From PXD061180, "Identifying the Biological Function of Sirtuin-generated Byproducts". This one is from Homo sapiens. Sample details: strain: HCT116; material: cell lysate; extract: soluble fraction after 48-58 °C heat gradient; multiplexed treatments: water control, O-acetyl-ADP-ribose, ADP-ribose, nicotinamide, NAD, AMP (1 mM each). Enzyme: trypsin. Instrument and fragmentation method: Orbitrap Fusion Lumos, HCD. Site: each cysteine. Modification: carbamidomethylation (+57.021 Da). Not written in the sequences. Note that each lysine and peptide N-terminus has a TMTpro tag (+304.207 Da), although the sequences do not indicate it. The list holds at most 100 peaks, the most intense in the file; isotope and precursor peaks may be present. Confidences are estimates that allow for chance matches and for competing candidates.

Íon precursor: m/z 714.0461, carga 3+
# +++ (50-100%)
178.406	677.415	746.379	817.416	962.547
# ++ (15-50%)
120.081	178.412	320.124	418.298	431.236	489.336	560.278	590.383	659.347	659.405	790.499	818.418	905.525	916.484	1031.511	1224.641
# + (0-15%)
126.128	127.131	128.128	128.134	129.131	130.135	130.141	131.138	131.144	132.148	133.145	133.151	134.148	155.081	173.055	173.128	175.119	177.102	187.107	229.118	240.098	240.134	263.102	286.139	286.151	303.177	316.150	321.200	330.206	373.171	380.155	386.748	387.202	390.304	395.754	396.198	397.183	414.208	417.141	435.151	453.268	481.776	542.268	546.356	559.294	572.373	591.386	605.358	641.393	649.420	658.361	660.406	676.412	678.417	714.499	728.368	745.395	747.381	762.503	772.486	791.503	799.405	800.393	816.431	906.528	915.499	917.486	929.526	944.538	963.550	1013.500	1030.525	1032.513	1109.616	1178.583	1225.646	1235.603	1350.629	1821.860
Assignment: IATSLDGFDVASVQ[Deamidated]QQR
Assignment confidence: 95%
Modifications: deamidation on Q14 | Calculated mass: 2139.1133 Da | Error: +1.5 ppm | Bond coverage: 16 of 16 | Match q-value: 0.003 | Source protein: Perilipin-3 (PLIN3, O60664) | Organism: Homo sapiens | Measured neutral mass: 2139.116 Da | Order not fixed by the main ion series: none
Fragment ions: 120.081 F immonium, 126.128 tag reporter, 127.131 tag reporter, 128.128 tag reporter, 128.134 tag reporter, 129.131 tag reporter, 130.135 tag reporter, 130.141 tag reporter, 131.138 tag reporter, 131.144 tag reporter, 132.148 tag reporter, 133.145 tag reporter, 133.151 tag reporter, 134.148 tag reporter, 173.055 internal DG, 175.119 y1, 187.107 internal SV, 229.118 internal LD, 263.102 internal FD, 286.139 internal LDG, 286.151 y2-NH3, 303.177 y2, 316.150 internal SLD, 320.124 internal DGF, 373.171 internal SLDG, 390.304 a1, 414.208 y3-NH3, 418.298 b1, 431.236 y3, 435.151 internal DGFD, 489.336 b2, 542.268 y4-H2O, 560.278 y4, 572.373 b3-H2O, 590.383 b3, 591.386 b3 13C, 649.420 a4, 659.347 y5, 659.405 b4-H2O, 660.406 b4-H2O 13C, 677.415 b4, 678.417 b4 13C, 728.368 y6-H2O, 746.379 y6, 747.381 y6 13C, 762.503 a5, 772.486 b5-H2O, 790.499 b5, 791.503 b5 13C, 799.405 y7-H2O, 800.393 y7-NH3, 817.416 y7, 818.418 y7 13C, 905.525 b6, 906.528 b6 13C, 916.484 y8, 917.486 y8 13C, 944.538 b7-H2O, 962.547 b7, 963.550 b7 13C, 1013.500 y9-H2O, 1031.511 y9, 1032.513 y9 13C, 1109.616 b8, 1178.583 y10, 1224.641 b9, 1225.646 b9 13C, 1235.603 y11, 1350.629 y12